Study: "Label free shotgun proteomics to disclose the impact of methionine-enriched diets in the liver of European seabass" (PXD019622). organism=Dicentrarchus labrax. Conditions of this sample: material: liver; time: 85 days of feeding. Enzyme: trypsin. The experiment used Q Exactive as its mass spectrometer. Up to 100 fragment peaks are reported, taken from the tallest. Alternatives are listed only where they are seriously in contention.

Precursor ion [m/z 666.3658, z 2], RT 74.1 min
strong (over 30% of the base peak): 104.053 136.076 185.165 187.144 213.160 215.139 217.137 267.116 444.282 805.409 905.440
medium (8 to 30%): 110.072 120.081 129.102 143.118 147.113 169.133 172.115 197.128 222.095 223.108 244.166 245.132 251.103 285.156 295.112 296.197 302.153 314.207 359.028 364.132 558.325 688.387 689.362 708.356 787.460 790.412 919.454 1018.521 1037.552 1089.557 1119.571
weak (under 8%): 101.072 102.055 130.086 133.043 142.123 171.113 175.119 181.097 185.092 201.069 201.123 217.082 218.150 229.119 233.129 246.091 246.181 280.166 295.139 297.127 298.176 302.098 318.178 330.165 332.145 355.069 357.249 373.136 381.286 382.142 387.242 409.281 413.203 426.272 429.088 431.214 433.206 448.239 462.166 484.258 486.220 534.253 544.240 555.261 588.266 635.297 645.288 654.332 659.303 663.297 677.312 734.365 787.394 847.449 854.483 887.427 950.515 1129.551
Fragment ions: y1 +K at 147.113, y2 +V at 246.181, y4 +PT at 444.282, y5 +N at 558.325, y6 +M at 689.362, y7 +T at 790.412, y8 +D at 905.440, y9 +I at 1018.521, y10 +T at 1119.571, b2 +VL at 213.160, b3 +T at 314.207, y1-H2O at 129.102, y1-NH3 at 130.086, y4-H2O at 426.272, y8-H2O at 887.427, b3-H2O at 296.197, b4-H2O at 409.281, a2 at 185.165, internal PTV-H2O at 280.166, internal PTV at 298.176, internal TID at 330.165, internal TIDT at 431.214, internal DTMN at 462.166, Imm-M at 104.053
Best match: VLTIDTMNPTVK
ID confidence: 0.99
Could also be: none in contention
Formula: C58H102N14O19S | Explained intensity: 38% | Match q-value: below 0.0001 | Residues the ladder does not order: V1-L2, P9-T10